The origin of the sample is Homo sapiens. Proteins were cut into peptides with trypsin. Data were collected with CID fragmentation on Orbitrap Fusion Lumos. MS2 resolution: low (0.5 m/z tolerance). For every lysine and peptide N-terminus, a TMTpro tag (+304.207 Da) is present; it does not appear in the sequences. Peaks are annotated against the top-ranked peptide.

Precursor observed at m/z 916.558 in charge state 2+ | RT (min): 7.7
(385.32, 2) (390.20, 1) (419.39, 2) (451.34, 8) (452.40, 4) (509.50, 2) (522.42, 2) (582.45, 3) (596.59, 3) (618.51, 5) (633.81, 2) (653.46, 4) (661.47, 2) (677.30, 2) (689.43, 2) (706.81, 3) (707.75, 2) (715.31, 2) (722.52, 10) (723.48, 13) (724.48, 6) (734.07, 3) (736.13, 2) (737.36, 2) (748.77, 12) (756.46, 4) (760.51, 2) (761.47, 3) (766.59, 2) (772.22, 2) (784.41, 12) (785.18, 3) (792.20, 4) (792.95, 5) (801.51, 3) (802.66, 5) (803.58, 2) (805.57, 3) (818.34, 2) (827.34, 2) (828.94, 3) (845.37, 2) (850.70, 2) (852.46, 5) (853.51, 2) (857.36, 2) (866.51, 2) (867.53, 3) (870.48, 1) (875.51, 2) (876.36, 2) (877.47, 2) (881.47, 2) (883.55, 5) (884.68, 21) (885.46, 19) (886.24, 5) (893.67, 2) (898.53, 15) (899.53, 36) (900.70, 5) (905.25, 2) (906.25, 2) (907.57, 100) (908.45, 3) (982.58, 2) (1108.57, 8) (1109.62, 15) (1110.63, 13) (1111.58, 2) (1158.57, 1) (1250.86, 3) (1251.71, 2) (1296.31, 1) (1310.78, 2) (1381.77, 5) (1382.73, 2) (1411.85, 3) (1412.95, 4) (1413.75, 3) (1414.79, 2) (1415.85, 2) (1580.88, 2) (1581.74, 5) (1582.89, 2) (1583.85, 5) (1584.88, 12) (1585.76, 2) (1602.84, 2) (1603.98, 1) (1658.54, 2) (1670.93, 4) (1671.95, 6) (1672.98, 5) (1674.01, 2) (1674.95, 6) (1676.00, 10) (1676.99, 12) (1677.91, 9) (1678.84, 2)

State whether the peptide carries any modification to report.
None to report.

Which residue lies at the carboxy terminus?
Lysine, symbol K.

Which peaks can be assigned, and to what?
y1 +K: 451.34
y2 +M: 582.45
y3 +A: 653.46
b2 +LK: 850.70
b4 +EE: 1108.57
b6 +AA: 1250.86
b7 +M: 1381.77
p-H2O²⁺: 907.57
b6 isotope: 1251.71
b7 isotope: 1382.73

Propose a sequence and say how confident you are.
LKEEAAMK [firm]